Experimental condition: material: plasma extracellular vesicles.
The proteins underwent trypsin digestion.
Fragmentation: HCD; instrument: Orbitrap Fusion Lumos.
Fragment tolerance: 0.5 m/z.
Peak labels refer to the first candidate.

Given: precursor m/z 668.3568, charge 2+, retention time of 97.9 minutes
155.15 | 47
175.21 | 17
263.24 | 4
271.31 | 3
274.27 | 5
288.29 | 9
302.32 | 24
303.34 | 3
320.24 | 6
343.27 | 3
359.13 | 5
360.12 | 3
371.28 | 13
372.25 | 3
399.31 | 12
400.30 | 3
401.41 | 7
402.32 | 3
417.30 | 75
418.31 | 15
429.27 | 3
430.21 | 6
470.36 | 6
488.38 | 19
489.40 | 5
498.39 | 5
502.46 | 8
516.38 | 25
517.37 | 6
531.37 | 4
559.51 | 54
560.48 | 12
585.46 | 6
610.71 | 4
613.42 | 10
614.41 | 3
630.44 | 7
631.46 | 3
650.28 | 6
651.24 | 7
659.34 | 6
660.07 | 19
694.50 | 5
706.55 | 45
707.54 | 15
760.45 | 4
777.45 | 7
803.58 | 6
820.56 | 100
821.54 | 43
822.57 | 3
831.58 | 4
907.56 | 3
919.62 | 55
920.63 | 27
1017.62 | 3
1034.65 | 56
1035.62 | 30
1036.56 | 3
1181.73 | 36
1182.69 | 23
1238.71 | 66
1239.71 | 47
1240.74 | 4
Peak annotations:
y1 +R	175.21
y2 +L	288.29
y3 +I	401.41
y4 +T	502.46
y5 +G	559.51
y6 +F	706.55
y7 +N	820.56
y8 +V	919.62
y9 +D	1034.65
y10 +F	1181.73
y11 +G	1238.71
b2 +PG	155.15
b3 +F	302.32
b4 +D	417.30
b5 +V	516.38
b6 +N	630.44
b7 +F	777.45
y2-NH3	271.31
y7-NH3	803.58
y9-NH3	1017.62
b4-H2O	399.31
b5-H2O	498.39
b6-NH3	613.42
b7-NH3	760.45
a3	274.27
a5	488.38
a9	907.56
b4-H2O 13C	400.30
b4 13C	418.31
b5 13C	517.37
y5 13C	560.48
b6-NH3 13C	614.41
b6 13C	631.46
y6 13C	707.54
y7 13C	821.54
y8 13C	920.63
y9 13C	1035.62
y10 13C	1182.69
y11 13C	1239.71
Call: PGFDVNFGTILR [99%]
Theoretical neutral mass: 1334.6983 Da; Precursor error: +0.6 ppm; Intensity explained: 87%; Cleavages seen: 11 of 11; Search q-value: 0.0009; Measured neutral mass: 1334.699 Da; Specificity: one end was not made by the enzyme; Residues the ladder does not order: none